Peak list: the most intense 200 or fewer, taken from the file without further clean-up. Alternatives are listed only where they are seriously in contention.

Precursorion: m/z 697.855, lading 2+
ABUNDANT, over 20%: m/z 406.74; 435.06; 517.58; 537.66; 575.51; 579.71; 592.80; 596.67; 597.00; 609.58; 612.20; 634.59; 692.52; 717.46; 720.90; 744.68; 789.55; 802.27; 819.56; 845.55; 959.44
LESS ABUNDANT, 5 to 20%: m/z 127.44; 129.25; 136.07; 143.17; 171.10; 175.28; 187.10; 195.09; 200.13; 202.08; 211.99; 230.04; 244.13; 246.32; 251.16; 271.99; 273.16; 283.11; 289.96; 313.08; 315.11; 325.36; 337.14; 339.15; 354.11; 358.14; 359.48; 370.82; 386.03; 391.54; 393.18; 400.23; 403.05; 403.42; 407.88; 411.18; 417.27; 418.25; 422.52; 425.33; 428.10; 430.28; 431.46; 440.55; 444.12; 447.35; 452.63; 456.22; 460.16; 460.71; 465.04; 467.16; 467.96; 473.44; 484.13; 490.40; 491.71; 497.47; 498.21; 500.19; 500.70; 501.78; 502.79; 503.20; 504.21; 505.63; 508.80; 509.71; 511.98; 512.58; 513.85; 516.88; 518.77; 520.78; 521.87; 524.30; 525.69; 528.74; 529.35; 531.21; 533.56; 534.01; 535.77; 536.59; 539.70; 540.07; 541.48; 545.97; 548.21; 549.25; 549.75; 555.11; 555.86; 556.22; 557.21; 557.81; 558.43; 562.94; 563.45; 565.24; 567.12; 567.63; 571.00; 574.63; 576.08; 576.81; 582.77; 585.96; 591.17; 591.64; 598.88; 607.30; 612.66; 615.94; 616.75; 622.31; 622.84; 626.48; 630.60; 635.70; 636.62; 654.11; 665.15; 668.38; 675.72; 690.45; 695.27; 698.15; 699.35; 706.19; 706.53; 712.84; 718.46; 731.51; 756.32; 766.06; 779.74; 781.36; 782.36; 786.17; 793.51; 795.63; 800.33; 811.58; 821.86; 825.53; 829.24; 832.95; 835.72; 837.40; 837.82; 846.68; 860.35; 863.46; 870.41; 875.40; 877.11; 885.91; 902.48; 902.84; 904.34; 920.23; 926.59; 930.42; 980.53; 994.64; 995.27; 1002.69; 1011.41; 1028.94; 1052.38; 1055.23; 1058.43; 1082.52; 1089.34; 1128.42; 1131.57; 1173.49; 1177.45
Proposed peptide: SYGQGGGASVSVVAR, 90%
Chemical formula: C58H95N19O21; Monoisotopic mass: 1393.6950 Da; Explained intensity: 9%; Bonds covered: 10 of 14; Protein match: Na-Ca exchanger/integrin-beta4 (Tery_3408, Q10Z15); Organism: Trichodesmium erythraeum; Measured neutral mass: 1393.695 Da; Order taken from the database: S1-Y2, G3-Q4, S11-V13
Marked peaks:
175.28,y1
246.32,y2
531.21,y5
630.60,y6
717.46,y7
845.55,y9
902.48,y10
959.44,y11
251.16,b2
607.30,b7
418.25,b4-H2O
1131.57,b13-H2O
136.07,imm(Y)
718.46,y7 13C
846.68,y9 13C

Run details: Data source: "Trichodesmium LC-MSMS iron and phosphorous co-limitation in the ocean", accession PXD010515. Sampled organism(s): Trichodesmium erythraeum IMS101. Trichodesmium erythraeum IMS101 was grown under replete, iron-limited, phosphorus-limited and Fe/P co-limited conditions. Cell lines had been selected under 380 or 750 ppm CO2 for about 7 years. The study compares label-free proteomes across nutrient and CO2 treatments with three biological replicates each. Conditions of this sample: strain: IMS101. The digestion used trypsin. Measured on Orbitrap Fusion. Fragments were measured at unit resolution, so match them within 0.5 m/z.